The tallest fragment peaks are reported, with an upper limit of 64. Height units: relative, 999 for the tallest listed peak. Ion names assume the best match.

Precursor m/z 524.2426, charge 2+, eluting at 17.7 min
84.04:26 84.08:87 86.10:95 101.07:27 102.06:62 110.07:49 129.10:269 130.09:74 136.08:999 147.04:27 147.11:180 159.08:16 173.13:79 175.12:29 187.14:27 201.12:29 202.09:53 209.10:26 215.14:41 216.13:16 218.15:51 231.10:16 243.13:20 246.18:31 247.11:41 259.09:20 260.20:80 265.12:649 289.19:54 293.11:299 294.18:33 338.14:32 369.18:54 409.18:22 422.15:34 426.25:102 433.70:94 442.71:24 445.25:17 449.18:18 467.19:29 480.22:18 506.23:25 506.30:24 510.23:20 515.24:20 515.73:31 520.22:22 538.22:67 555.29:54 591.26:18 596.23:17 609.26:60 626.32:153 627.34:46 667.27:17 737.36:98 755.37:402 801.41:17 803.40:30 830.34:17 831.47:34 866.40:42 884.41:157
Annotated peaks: y1 = 147.11, y2 = 218.15, y3 = 289.19, y4 = 426.25, y5 = 555.29, y6 = 626.32, y7 = 755.37, y8 = 884.41, y8++ = 442.71, b2 = 293.11, b3 = 422.15, b7 = 830.34, y1-H2O = 129.10, y1-NH3 = 130.09, y2-NH3 = 201.12, y7-H2O = 737.36, y7-H2O++ = 369.18, y8-H2O = 866.40, y8-H2O++ = 433.70, a2 = 265.12, parent-NH3++ = 515.73, int. HA = 209.10, int. EE-CO = 231.10, int. EE = 259.09, int. AEH = 338.14, int. AEHA = 409.18, int. EAEH = 467.19, immonium E-H2O = 84.04, immonium K-NH3 = 84.08, immonium E = 102.06, immonium H = 110.07, immonium Y = 136.08
First choice: YEEAEHAAK
Reliability: high
Precursor error: +3.6 ppm
Backbone bonds with an ion: 8 of 8
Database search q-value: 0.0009

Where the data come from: The enzyme used for digestion was trypsin.